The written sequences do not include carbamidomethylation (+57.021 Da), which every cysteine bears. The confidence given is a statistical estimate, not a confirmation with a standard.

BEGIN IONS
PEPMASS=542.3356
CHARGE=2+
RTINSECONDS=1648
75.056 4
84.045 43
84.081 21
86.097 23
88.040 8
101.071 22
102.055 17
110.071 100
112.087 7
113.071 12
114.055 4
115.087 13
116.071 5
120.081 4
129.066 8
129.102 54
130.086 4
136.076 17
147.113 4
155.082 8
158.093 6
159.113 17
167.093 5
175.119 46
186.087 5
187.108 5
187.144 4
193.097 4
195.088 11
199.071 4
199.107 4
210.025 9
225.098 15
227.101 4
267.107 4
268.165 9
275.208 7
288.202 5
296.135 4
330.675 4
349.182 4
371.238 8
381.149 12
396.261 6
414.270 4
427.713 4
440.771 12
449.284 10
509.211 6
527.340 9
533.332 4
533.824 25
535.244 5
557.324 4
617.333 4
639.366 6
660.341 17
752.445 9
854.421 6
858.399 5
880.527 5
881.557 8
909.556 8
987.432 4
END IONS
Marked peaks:
175.119 y1
371.238 y3
527.340 y4
449.284 y7++
187.108 b2
557.324 b5
909.556 b8
158.093 y1-NH3
639.366 y5-NH3
752.445 y6-NH3
880.527 y7-NH3
440.771 y7-NH3++
159.113 a2
881.557 a8
533.332 parent-H2O++
533.824 parent-NH3++
84.045 Imm-E-H2O
84.081 Imm-K-NH3
86.097 Imm-L/I
102.055 Imm-E
112.087 Imm-R-NH3
First choice: SVKLERPVR
ID confidence: secure, 98%
Other possibilities: n/a
Chemical formula: C47H86N16O13 | Theoretical neutral mass: 1082.6560 Da | Precursor error: +0.6 ppm | Explained intensity: 40% | Protein match: Protein S100-A14 (S100A14, Q9HCY8) | Location: 94-102 | Precursor neutral mass: 1082.657 Da | Stretches of unproven order: S1-V2, K3-E5, P7-V8

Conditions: Organism(s): Homo sapiens. Conditions of this sample: material: reconstructed human epidermis. The proteins had been digested by trypsin. The mass spectrometer used for acquisition was Q Exactive HF.